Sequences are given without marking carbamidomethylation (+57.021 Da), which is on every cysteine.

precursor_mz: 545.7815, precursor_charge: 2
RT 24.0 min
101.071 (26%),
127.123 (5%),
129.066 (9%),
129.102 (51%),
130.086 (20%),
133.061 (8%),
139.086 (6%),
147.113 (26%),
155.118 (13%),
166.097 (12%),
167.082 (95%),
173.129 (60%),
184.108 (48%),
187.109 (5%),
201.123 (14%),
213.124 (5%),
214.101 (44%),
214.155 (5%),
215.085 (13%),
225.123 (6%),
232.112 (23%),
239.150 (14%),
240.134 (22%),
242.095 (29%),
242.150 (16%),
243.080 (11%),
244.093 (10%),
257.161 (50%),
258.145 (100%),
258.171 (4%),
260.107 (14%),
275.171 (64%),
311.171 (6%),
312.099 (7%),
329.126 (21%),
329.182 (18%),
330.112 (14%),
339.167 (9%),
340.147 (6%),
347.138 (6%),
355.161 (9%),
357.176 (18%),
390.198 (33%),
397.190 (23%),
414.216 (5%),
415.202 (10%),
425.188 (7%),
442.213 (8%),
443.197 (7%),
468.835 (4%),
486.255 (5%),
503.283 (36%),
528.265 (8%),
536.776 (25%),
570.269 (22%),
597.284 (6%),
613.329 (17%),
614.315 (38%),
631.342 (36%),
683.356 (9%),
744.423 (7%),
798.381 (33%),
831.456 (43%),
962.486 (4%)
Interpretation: QMSIQLDQK
Conf.: 99%
Other contenders: none close
Calculated mass: 1089.5488 Da
Precursor error: -0.4 ppm
Share of listed intensity explained: 69%
Cleavages seen: 7 of 8
Neutral mass: 1089.548 Da
Order not shown by the fragments: Q1-M2
Fragment matches: 147.113 = y_1, 275.171 = y_2, 390.198 = y_3, 503.283 = y_4, 631.342 = y_5, 744.423 = y_6, 831.456 = y_7, 260.107 = b_2, 347.138 = b_3, 129.102 = y_1-H2O, 130.086 = y_1-NH3, 257.161 = y_2-H2O, 258.145 = y_2-NH3, 486.255 = y_4-NH3, 613.329 = y_5-H2O, 614.315 = y_5-NH3, 242.095 = b_2-H2O, 243.080 = b_2-NH3, 329.126 = b_3-H2O, 330.112 = b_3-NH3, 442.213 = b_4-H2O, 443.197 = b_4-NH3, 570.269 = b_5-H2O, 683.356 = b_6-H2O, 798.381 = b_7-H2O, 101.071 = a_1, 232.112 = a_2, 536.776 = parent-H2O(2+), 173.129 = int(SI-CO), 201.123 = int(SI), 214.155 = int(IQ-CO), 242.150 = int(IQ), 244.093 = int(DQ), 311.171 = int(SIQ-H2O), 329.182 = int(SIQ), 357.176 = int(QLD)

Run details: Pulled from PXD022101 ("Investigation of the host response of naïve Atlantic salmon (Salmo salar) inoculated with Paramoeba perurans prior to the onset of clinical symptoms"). Sample species: Salmo salar. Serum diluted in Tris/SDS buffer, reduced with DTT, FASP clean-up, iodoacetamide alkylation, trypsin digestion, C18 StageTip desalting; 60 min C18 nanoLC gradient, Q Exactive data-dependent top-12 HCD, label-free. Conditions of this sample: material: blood serum. Digestion enzyme: trypsin. Data were collected with HCD fragmentation on Q Exactive.